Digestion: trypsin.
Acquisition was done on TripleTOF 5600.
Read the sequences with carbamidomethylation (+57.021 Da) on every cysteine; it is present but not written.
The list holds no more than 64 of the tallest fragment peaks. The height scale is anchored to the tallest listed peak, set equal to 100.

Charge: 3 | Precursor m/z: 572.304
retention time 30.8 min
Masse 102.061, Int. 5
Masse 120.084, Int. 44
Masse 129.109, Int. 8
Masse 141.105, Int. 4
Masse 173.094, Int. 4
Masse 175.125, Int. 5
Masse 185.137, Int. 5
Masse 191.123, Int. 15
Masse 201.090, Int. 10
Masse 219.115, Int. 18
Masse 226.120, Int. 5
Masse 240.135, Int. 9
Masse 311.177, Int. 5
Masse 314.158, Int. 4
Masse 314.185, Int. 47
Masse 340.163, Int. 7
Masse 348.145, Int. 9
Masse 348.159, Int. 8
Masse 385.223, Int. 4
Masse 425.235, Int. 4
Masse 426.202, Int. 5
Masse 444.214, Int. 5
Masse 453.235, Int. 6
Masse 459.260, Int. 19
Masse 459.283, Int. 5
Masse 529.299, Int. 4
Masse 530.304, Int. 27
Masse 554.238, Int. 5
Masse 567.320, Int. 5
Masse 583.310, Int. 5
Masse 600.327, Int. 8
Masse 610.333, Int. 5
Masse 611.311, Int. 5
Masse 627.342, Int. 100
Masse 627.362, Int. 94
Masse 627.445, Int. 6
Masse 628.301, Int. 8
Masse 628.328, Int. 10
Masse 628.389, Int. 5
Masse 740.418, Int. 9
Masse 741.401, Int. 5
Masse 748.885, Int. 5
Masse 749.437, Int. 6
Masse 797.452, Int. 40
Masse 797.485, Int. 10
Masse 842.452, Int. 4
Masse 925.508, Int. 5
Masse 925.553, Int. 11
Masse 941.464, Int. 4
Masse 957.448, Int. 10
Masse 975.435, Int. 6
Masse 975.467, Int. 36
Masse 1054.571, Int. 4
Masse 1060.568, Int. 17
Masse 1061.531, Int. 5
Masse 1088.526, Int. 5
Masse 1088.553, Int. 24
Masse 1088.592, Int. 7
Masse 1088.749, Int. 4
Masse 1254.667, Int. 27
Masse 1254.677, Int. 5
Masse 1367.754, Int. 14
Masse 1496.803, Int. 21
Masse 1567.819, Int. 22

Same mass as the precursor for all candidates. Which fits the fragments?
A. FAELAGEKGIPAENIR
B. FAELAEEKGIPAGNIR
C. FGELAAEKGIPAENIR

Candidate B, FAELAEEKGIPAGNIR. The b and y ions that match come to 6 for A, 14 for B and 1 for C.

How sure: secure
Ion assignments: y6+ at 627.36 | y6++ at 314.19 | y8+ at 797.45 | b9+ at 975.47 | y5+ at 530.30 | b10+ at 1088.55 | y15+ at 1567.82 | y14+ at 1496.80 | y4+ at 459.26 | b2+ at 219.12 | a10+ at 1060.57 | y13+ at 1367.75 | y9+ at 925.55 | b9-H2O+ at 957.45 | b3+ at 348.16 | PAGN internal at 340.16 | y12+ at 1254.68 | y6-NH3+ at 610.33 | y11-H2O++ at 583.31 | y3-NH3+ at 385.22